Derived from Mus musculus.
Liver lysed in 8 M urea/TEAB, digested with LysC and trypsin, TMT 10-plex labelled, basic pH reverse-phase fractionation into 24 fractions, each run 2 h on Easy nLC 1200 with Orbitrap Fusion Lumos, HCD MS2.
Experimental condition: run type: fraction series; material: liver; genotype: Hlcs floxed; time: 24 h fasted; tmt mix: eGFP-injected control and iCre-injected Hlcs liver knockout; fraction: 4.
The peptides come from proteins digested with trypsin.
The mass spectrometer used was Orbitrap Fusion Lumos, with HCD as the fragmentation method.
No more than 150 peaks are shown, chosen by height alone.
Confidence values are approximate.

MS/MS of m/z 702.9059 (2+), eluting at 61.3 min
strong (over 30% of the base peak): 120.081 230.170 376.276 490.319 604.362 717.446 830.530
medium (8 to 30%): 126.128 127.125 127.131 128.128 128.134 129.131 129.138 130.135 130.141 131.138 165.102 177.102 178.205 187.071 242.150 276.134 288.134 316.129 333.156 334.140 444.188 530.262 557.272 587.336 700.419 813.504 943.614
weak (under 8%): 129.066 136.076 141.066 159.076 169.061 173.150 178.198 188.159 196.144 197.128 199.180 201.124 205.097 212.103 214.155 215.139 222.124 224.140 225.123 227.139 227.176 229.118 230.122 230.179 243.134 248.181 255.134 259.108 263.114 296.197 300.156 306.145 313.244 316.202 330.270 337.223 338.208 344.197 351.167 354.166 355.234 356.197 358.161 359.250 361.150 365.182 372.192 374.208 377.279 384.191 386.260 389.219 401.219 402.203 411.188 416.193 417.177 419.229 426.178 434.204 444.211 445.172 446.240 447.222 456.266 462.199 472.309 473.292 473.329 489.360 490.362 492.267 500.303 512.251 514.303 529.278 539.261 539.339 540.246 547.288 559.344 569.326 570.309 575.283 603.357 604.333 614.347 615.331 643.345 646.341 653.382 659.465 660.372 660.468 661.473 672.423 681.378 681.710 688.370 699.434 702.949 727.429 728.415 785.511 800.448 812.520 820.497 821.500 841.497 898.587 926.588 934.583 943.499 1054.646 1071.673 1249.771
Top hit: EGFQLLLNNK[TMT6plex]
Estimated probability: 0.99
Mods: a TMT 6/10/11-plex tag on K10 | Formula: C61[13C]4H106N15[15N]O18 | Intensity explained: 77% | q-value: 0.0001 | Organism: Mus musculus | Observed mass: 1403.797 Da | Order taken from the database: E1-G2
Assigned peaks:
120.081	F immonium
126.128	reporter
127.125	reporter
127.131	reporter
128.128	reporter
128.134	reporter
129.131	reporter
129.138	reporter
130.135	reporter
130.141	reporter
131.138	reporter
159.076	a2
169.061	b2-H2O
177.102	int(GF-CO)
187.071	b2
199.180	int(LL-CO)
205.097	int(GF)
214.155	int(QL-CO)
227.176	int(LL)
230.170	intact tag
242.150	int(QL)
276.134	int(FQ)
306.145	a3
316.129	b3-H2O
333.156	int(GFQ)
334.140	b3
355.234	int(QLL)
359.250	y1-NH3
376.276	y1
377.279	y1 M+1
389.219	int(FQL)
434.204	a4
444.188	b4-H2O
445.172	b4-NH3
446.240	int(GFQL)
462.199	b4
472.309	y6^2+
473.292	y2-NH3
490.319	y2
547.288	a5
557.272	b5-H2O
575.283	b5
587.336	y3-NH3
604.362	y3
660.372	a6
688.370	b6
699.434	y4-H2O
700.419	y4-NH3
717.446	y4
813.504	y5-NH3
830.530	y5
926.588	y6-NH3
943.614	y6
1054.646	y7-NH3
1071.673	y7